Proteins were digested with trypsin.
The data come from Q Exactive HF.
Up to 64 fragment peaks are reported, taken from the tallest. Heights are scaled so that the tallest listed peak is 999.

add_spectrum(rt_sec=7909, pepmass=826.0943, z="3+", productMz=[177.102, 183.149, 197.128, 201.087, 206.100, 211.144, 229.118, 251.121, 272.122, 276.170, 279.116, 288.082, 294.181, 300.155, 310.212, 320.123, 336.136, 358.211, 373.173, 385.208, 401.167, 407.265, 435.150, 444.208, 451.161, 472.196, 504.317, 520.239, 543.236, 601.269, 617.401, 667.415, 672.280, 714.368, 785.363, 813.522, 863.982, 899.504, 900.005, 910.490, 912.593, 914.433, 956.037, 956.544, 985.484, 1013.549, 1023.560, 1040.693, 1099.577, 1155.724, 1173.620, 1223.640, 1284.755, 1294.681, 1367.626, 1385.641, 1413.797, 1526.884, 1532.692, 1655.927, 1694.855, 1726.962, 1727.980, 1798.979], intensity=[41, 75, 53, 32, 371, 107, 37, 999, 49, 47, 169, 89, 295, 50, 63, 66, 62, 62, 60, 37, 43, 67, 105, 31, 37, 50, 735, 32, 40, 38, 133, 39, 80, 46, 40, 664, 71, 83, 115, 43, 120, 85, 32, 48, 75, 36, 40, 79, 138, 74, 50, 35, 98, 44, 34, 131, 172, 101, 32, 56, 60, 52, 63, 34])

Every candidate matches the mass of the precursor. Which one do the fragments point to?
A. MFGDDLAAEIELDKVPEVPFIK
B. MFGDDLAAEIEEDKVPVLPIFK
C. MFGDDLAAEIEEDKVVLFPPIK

MFGDDLAAEIEEDKVPVLPIFK, candidate B. The matched b and y ions number 15 for A, 21 for B and 18 for C.

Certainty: 99%
Matched peaks:
mz,ion
294.181,y2
407.265,y3
504.317,y4
617.401,y5
813.522,y7
912.593,y8
1040.693,y9
1155.724,y10
1284.755,y11
1413.797,y12
1526.884,y13
1655.927,y14
1726.962,y15
863.982,y15 2+
899.504,y16 2+
956.037,y17 2+
1013.549,y18 2+
1099.577,y20 2+
279.116,b2
336.136,b3
451.161,b4
276.170,y2-H2O
251.121,a2
183.149,internal-LP-CO
197.128,internal-VP
201.087,internal-AE
211.144,internal-LP
229.118,internal-DL
272.122,internal-AAE
288.082,internal-GDD
300.155,internal-DLA
310.212,internal-PVL
320.123,internal-FGD
358.211,internal-PIF
373.173,internal-EDK
385.208,internal-LAAE
401.167,internal-GDDL
435.150,internal-FGDD
667.415,internal-PVLPIF
900.005,y16 2+ 13C
956.544,y17 2+ 13C
1727.980,y15 13C